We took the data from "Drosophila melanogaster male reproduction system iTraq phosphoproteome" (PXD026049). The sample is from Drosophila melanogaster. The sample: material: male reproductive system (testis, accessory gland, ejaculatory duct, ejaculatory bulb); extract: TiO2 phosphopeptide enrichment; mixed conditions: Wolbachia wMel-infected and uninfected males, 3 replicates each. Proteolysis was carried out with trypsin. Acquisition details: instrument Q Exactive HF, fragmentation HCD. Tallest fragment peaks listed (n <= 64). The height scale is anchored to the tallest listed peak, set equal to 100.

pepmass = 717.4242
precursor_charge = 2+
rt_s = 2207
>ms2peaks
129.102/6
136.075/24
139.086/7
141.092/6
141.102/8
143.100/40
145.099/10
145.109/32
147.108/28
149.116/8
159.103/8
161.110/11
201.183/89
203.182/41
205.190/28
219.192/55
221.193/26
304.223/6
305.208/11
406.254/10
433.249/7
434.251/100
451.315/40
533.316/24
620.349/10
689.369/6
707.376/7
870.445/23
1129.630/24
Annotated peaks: {"451.32": "y1", "434.25": "b1", "533.32": "b2", "620.35": "b3", "707.38": "b4", "870.45": "b5", "689.37": "b4-H2O", "406.25": "a1", "136.08": "Imm-Y", "305.21": "tag ion"}
Assignment: [iTRAQ8plex]-EVSSYIK[iTRAQ8plex]
Probability correct: 85%
Other candidates: [iTRAQ8plex]-EVSSYLK[iTRAQ8plex] - 15%
The I/L forms fit the peaks equally well.
PTMs: an iTRAQ 8-plex tag on the N-terminus and an iTRAQ 8-plex tag on K7; Formula: C51[13C]14H108N14[15N]2O19; Monoisotopic mass: 1432.8387 Da; Share of listed intensity explained: 37%; Precursor neutral mass: 1432.834 Da